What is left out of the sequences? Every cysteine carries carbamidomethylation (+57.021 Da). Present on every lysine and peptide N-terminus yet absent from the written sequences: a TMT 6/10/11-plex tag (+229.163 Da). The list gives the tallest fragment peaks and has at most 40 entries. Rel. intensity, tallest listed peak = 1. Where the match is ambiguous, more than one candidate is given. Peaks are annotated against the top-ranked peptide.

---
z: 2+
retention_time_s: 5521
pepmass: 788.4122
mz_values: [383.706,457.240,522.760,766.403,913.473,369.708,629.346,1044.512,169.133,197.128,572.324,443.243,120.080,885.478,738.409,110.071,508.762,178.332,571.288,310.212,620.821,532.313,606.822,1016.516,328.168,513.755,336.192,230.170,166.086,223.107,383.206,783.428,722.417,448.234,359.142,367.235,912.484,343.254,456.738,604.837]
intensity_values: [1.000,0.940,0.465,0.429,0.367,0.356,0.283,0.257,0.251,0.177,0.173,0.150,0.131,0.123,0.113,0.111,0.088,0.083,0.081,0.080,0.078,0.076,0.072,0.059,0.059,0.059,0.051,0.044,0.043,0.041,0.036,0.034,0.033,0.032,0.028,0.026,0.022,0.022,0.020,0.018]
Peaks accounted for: y1 166.09 | y2 223.11 | y3 336.19 | y5 532.31 | b1 343.25 | b3 572.32 | b4 629.35 | b5 766.40 | b6 913.47 | b6^2 457.24 | b7 1044.51 | b7^2 522.76 | b8^2 571.29 | b9^2 620.82 | b6-18^2 448.23 | b7-18^2 513.76 | a5 738.41 | a6 885.48 | a7 1016.52 | int(PV-28) 169.13 | int(PV) 197.13 | int(PVL) 310.21 | int(MPV) 328.17 | int(PVLG) 367.24 | immonium H 110.07 | immonium F 120.08 | tag ion 230.17
Putative peptide: LNDGHFMPVLGF
Certainty: confident, 99%
Chemical formula: C71[13C]4H111N16[15N]O18S; Calculated mass: 1574.8118 Da; Share of listed intensity explained: 70%; Neutral mass: 1574.810 Da; Peptide ends: one end was not made by the enzyme

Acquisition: Sample organism: Homo sapiens. Proteolysis: trypsin. The spectra come from Orbitrap Fusion Lumos, and fragmentation was by HCD.